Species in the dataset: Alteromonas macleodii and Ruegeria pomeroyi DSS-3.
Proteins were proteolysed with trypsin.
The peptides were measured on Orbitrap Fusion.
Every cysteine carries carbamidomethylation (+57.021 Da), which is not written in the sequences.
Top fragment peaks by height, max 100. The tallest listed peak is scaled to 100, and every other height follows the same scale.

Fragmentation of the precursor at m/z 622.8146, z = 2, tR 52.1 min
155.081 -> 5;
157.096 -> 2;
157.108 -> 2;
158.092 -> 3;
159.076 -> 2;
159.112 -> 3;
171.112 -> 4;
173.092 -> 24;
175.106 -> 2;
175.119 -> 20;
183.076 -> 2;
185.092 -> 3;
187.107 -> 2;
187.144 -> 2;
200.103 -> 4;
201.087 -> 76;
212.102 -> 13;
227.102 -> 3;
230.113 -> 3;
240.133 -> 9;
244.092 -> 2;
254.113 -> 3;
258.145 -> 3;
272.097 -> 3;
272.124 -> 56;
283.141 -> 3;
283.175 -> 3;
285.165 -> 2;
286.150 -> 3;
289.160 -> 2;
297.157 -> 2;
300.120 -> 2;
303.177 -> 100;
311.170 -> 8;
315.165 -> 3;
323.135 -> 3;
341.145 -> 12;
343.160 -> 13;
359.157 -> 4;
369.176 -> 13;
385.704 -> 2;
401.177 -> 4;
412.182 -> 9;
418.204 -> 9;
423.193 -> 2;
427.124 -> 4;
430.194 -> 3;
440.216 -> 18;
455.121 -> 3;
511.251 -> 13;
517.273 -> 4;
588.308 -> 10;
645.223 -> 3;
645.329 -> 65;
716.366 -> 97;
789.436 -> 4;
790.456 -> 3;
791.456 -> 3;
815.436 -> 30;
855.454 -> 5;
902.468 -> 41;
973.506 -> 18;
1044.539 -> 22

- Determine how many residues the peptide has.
  A total of 13 residues.

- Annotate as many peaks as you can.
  {"y1 +R": 175.119, "y2 +Q": 303.177, "y3 +D": 418.204, "y4 +V": 517.273, "y5 +A": 588.308, "y6 +G": 645.329, "y7 +A": 716.366, "y8 +V": 815.436, "y9 +S": 902.468, "y10 +A": 973.506, "y11 +A": 1044.539, "b2 +AE": 201.087, "b3 +A": 272.124, "b4 +A": 343.160, "b5 +S": 430.194, "y1-H2O": 157.108, "y1-NH3": 158.092, "y2-H2O": 285.165, "y2-NH3": 286.150, "y3-NH3": 401.177, "b2-H2O": 183.076, "b3-H2O": 254.113, "b5-H2O": 412.182, "b6-H2O": 511.251, "a2": 173.092, "a4": 315.165, "internal AS": 159.076, "internal SV-CO": 159.112, "internal VA": 171.112, "internal SV": 187.107, "internal AGA": 200.103, "internal AAS-H2O": 212.102, "internal AAS": 230.113, "internal ASV-H2O": 240.133, "internal DQ": 244.092, "internal ASV": 258.145, "internal EAAS": 359.157}

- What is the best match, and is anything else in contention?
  {"AEAASVAGAVDQR": "confident"}

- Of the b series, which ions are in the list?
  b2, b3, b4 and b5.

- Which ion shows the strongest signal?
  m/z 303.177 corresponds to y2, i.e. the last 2 residues (QR), charge 1+.

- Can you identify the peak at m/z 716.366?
  It is y7 at m/z 716.366: the last 7 residues (AGAVDQR), charge 1+.